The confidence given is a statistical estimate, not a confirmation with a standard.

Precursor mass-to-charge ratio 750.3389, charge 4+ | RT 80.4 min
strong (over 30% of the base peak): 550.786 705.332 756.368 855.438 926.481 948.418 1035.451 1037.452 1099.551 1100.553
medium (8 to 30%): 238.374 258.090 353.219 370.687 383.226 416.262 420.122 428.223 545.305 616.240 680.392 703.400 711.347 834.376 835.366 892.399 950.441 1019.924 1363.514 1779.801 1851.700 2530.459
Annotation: y3 (416.26), y4 (545.31), y5 (705.33), y6 (834.38), y7 (948.42), y8 (1035.45), b7 (756.37), b8 (855.44), b8²⁺ (428.22), b9 (926.48), b18-NH3²⁺ (892.40), int. PC(+57.02) (258.09), int. PSVV (383.23), int. PVC(+57.02)GSD (616.24)
Putative IDs:
* KSPC(+57.02)PSVVAPVC(+57.02)GSDASTYSNEC(+57.02)ELQR - 0.90
PTMs: carbamidomethylation on C4, carbamidomethylation on C12 and carbamidomethylation on C23
Chemical formula: C122H196N36O46S3
Calculated monoisotopic mass: 2997.3267 Da
Precursor error: -0.1 ppm
From protein: Agrin (AGRN, O00468)

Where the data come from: The sample originates from Homo sapiens. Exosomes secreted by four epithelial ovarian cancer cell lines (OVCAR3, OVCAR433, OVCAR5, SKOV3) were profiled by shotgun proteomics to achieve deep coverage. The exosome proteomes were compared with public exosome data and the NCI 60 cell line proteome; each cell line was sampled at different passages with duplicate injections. Experimental condition: strain: OVCAR3; material: exosomes from cell culture; health: epithelial ovarian cancer; method: Q Exactive LC-MS/MS. Digest: trypsin. The data were collected using HCD fragmentation.